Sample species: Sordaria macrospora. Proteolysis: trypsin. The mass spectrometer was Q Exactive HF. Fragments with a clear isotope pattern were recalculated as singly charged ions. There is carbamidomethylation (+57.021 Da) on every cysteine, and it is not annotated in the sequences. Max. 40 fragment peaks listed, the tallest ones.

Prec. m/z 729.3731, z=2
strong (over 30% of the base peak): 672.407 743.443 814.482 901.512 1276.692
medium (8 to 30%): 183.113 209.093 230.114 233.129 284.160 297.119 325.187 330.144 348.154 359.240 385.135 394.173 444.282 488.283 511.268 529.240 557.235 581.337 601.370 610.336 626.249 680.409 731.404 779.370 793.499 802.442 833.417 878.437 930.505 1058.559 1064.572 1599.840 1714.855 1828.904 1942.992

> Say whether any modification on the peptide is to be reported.
Yes. What should be reported: cyclisation to pyroglutamate on the N-terminus.

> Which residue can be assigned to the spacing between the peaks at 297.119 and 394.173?
Gap of 97.054 observed, consistent with residue mass 97.053 for proline (P).

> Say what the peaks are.
359.240 (y3), 488.283 (y4), 601.370 (y5), 672.407 (y6), 743.443 (y7), 814.482 (y8), 901.512 (y9), 1064.572 (y10), 297.119 (b3), 394.173 (b4), 557.235 (b5), 626.249 (b6-H2O), 529.240 (a5), 230.114 (internal-SAA), 330.144 (internal-PYS-H2O), 348.154 (internal-PYS)

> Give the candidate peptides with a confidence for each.
[-17.0265]-QANPYSAAALELAR
Posterior probability: 99%

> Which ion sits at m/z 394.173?
It is b4 at m/z 394.173: the first 4 residues (QANP), charge 1+.

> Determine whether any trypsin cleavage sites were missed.
None present.

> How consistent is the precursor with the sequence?
Taking 729.3728 as the calculated m/z, the error equals +0.4 ppm.

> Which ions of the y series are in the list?
y3, y4, y5, y6, y7, y8, y9 and y10.